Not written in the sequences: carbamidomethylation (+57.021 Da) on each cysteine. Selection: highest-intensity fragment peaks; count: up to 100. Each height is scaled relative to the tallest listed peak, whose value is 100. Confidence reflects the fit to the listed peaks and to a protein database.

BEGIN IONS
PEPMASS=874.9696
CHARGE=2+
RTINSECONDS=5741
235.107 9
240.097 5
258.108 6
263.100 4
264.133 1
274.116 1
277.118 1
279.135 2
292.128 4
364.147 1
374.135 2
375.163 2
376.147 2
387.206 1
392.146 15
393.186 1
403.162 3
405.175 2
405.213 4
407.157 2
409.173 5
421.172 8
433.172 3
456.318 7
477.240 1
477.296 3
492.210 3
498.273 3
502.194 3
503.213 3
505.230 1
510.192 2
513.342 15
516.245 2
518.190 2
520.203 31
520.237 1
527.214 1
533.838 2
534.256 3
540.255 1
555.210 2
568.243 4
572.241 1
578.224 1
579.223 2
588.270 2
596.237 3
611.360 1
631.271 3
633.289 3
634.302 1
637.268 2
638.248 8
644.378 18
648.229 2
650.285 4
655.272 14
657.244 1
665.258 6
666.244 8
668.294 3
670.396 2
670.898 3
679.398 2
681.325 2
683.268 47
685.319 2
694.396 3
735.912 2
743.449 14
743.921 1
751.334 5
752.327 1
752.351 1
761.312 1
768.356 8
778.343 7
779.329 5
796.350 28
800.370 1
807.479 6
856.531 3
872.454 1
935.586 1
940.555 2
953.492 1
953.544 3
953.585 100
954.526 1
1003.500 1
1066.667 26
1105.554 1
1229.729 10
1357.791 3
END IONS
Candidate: DFEQYLPIVMGPVLK
Confidence in the match: confident, 99%
Molecular formula: C83H129N17O22S | Share of listed intensity explained: 79% | Cleavages seen: 10 of 14 | Neutral mass: 1747.925 Da
Fragment matches: 235.107 -> a2, 240.097 -> int EQ-H2O, 258.108 -> int EQ, 263.100 -> b2, 264.133 -> int QY-CO, 277.118 -> int FE, 292.128 -> int QY, 364.147 -> a3, 374.135 -> b3-H2O, 392.146 -> b3, 403.162 -> int EQY-H2O, 405.175 -> int FEQ, 405.213 -> int QYL, 421.172 -> int EQY, 456.318 -> y4, 477.296 -> y9(2+), 492.210 -> a4, 498.273 -> int PIVMG, 502.194 -> b4-H2O, 513.342 -> y5, 520.203 -> b4, 533.838 -> y10(2+), 534.256 -> int EQYL, 568.243 -> int FEQY, 644.378 -> y6, 655.272 -> a5, 665.258 -> b5-H2O, 666.244 -> b5-NH3, 679.398 -> y12(2+), 683.268 -> b5, 743.449 -> y7, 743.921 -> y13(2+), 768.356 -> a6, 778.343 -> b6-H2O, 779.329 -> b6-NH3, 796.350 -> b6, 856.531 -> y8, 953.585 -> y9, 1066.667 -> y10, 1105.554 -> b9, 1229.729 -> y11, 1357.791 -> y12

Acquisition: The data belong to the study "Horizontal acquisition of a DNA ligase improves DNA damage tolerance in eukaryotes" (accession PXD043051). The analysed material came from Adineta vaga. Conditions of this sample: material: whole animal soluble protein extract. enzyme=trypsin. The instrument used was timsTOF Pro.